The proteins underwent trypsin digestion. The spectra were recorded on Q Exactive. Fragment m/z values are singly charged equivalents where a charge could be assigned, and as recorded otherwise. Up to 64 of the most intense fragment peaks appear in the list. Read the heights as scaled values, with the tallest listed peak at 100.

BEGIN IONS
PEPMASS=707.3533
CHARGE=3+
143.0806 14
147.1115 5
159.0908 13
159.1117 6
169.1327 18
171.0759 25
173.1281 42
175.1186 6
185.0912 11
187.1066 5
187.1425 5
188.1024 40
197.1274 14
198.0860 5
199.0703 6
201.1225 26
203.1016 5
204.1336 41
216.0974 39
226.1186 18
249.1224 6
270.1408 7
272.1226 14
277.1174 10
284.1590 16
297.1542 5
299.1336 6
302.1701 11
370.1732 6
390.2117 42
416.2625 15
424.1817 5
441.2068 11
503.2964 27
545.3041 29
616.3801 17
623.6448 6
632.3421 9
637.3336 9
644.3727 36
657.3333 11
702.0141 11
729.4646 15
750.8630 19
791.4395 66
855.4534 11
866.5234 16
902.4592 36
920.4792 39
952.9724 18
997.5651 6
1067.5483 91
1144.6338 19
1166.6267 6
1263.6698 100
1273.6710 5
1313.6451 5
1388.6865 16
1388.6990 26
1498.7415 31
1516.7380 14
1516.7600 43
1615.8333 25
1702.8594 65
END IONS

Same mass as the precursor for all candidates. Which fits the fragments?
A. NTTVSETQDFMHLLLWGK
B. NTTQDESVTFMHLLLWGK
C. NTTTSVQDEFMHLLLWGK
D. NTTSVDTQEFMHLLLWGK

Chosen: C (NTTTSVQDEFMHLLLWGK). Tally of matched b and y ions: 12 for A, 12 for B, 18 for C and 14 for D.

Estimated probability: 0.99
Fragment assignments:
147.11: y1
159.09: imm W
185.09: int TT-H2O
187.11: y2-NH3
188.10: a2
198.09: b2-H2O
199.07: b2-NH3
203.10: int TT
204.13: y2
216.10: b2
249.12: int EF-CO
277.12: int EF
299.13: b3-H2O
390.21: y3
503.30: y4
616.38: y5
637.33: y10²⁺
729.46: y6
866.52: y7
902.46: y15²⁺
952.97: y16²⁺
997.57: y8
1144.63: y9
1273.67: y10
1388.70: y11
1498.74: y12-H2O
1516.76: y12
1615.83: y13
1702.86: y14